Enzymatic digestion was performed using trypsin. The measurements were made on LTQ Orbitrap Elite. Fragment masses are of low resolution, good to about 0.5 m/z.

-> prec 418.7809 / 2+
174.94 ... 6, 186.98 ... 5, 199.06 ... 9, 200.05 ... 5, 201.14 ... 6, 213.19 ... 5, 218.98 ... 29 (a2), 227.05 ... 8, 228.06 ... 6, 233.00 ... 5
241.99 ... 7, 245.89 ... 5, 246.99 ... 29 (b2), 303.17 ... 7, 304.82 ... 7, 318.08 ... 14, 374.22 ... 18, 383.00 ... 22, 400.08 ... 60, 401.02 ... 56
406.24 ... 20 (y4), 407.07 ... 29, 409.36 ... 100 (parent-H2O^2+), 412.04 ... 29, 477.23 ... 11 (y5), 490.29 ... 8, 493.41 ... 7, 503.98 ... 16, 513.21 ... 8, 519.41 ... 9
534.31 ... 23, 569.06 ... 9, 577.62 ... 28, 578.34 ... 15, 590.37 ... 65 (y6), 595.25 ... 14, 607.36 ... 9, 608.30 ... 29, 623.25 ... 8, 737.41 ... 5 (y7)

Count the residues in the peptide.
The peptide is 8 residues long.

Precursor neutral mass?
The value is 835.547 Da, the product of (m/z − 1.00728) and 2.

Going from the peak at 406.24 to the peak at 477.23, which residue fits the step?
Observed difference: 70.99. Matching residue: alanine (A). Residue mass: 71.04.

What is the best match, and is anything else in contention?
VFLALAAK[Label:2H(4)] (98%)

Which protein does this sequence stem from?
DNA-dependent protein kinase catalytic subunit (PRKDC, P78527), residues 464 to 471.

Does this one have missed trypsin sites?
No.

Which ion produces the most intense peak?
Assignment for m/z 409.36: parent-H2O^2+, i.e. the whole peptide after loss of water.

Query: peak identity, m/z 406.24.
For m/z 406.24, the assignment is y4: the last 4 residues (LAAK), charge 1+.